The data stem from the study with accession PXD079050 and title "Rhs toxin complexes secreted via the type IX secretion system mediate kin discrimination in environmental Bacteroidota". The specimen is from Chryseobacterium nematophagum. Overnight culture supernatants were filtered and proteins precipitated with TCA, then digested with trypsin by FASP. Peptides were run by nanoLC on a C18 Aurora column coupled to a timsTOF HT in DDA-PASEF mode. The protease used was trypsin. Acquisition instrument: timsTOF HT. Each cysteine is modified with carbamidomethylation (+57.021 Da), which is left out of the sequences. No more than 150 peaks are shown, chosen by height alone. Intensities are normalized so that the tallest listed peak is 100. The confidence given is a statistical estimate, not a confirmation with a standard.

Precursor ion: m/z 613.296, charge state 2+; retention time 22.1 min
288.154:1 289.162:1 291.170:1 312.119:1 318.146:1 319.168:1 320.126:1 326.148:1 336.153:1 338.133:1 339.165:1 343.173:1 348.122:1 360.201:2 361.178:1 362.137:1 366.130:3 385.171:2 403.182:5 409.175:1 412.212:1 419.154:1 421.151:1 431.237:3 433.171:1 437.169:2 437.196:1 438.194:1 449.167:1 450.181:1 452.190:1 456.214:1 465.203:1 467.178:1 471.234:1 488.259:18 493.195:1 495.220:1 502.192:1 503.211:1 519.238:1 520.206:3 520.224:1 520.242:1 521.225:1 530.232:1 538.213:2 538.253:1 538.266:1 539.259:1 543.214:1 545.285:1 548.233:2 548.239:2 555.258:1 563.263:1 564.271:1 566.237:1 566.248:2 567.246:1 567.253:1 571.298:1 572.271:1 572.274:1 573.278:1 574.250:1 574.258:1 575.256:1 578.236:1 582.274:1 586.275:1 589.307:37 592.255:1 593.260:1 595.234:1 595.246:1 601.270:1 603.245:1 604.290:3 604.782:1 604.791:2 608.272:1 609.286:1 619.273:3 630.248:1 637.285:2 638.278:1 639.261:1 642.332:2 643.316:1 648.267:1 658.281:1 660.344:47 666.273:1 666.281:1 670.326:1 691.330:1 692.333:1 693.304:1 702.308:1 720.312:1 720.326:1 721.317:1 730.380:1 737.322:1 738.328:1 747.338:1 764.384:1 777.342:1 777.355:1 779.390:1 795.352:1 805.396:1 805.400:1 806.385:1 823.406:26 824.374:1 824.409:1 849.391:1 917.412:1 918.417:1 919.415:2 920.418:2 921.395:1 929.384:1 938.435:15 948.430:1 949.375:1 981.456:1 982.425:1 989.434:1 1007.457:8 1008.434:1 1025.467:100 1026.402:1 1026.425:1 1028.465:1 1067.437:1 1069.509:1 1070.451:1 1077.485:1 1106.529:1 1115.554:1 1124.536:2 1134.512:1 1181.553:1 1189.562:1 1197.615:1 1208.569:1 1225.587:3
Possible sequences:
  TVSDYATGAANR | high
Intensity explained: 85% | Bonds covered: 10 of 11 | Observed mass: 1224.577 Da | Cleavage: one end was not made by the enzyme
Peak labels: 288.15 b3 | 289.16 y2 | 343.17 y3-NH3 | 348.12 internal SDY-H2O | 360.20 y3 | 366.13 internal SDY | 385.17 b4-H2O | 403.18 b4 | 412.21 y8++ | 431.24 y4 | 437.17 internal SDYA | 465.20 internal VSDY | 471.23 y5-NH3 | 488.26 y5 | 538.25 a5 | 539.26 a5 13C | 548.23 b5-H2O | 566.25 b5 | 567.25 b5 13C | 567.25 b5 13C | 571.30 y6-H2O | 572.27 y6-NH3 | 573.28 y6-NH3 13C | 589.31 y6 | 604.29 prec-H2O++ | 604.78 prec-NH3++ | 604.79 prec-H2O++ 13C | 609.29 a6 | 619.27 b6-H2O | 637.29 b6 | 642.33 y7-H2O | 643.32 y7-NH3 | 660.34 y7 | 720.33 b7-H2O | 777.34 b8-H2O | 795.35 b8 | 805.40 y8-H2O | 806.39 y8-NH3 | 823.41 y8 | 824.41 y8 13C | 919.42 b10-H2O | 920.42 b10-H2O 13C | 938.44 y9 | 1007.46 y10-H2O | 1008.43 y10-NH3 | 1025.47 y10 | 1106.53 y11-H2O | 1124.54 y11 | 1225.59 prec